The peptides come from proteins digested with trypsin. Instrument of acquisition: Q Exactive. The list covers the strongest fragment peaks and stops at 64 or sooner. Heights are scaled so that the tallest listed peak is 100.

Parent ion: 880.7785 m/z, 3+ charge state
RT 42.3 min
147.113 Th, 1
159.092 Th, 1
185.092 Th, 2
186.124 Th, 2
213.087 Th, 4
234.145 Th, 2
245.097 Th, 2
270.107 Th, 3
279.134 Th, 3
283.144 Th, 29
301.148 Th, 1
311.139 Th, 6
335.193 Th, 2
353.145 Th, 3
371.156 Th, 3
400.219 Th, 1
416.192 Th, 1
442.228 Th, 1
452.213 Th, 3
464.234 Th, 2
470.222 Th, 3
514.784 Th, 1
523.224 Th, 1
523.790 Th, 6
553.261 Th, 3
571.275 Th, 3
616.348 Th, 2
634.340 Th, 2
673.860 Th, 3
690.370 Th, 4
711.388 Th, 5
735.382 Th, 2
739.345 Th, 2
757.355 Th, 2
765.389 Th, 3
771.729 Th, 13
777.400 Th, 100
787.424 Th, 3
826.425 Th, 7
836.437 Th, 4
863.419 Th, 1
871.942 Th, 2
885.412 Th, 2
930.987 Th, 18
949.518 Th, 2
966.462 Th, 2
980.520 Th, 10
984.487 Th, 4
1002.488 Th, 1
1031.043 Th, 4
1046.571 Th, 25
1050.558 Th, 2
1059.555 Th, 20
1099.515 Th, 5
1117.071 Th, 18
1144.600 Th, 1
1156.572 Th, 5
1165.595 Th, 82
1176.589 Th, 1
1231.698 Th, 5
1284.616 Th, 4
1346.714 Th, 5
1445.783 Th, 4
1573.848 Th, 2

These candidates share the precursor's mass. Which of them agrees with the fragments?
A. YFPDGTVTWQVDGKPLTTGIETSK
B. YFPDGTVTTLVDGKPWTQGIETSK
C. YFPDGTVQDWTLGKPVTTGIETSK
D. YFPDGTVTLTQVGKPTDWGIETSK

The answer is YFPDGTVTWQVDGKPLTTGIETSK, option A.

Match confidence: firm
Annotation: [(147.11, "y1"), (185.09, "internal PD-CO"), (186.12, "internal GK"), (213.09, "internal PD"), (234.15, "y2"), (270.11, "internal PDG"), (283.14, "a2"), (301.15, "internal DGK"), (311.14, "b2"), (335.19, "y3"), (371.16, "internal PDGT"), (400.22, "internal VDGK"), (416.19, "internal TWQ"), (464.23, "y4"), (470.22, "internal PDGTV"), (514.78, "y10-H2O++"), (523.22, "b4"), (523.79, "y10++"), (571.28, "internal PDGTVT"), (616.35, "y12++"), (634.34, "y6"), (673.86, "y13++"), (735.38, "y7"), (777.40, "y22+++"), (787.42, "y15++"), (826.43, "y23+++"), (836.44, "y8"), (871.94, "y16-NH3++"), (930.99, "y17++"), (949.52, "y9"), (980.52, "y18++"), (1031.04, "y19++"), (1046.57, "y10"), (1050.56, "y20-H2O++"), (1059.56, "y20++"), (1117.07, "y21++"), (1165.60, "y22++"), (1231.70, "y12"), (1346.71, "y13"), (1445.78, "y14"), (1573.85, "y15")]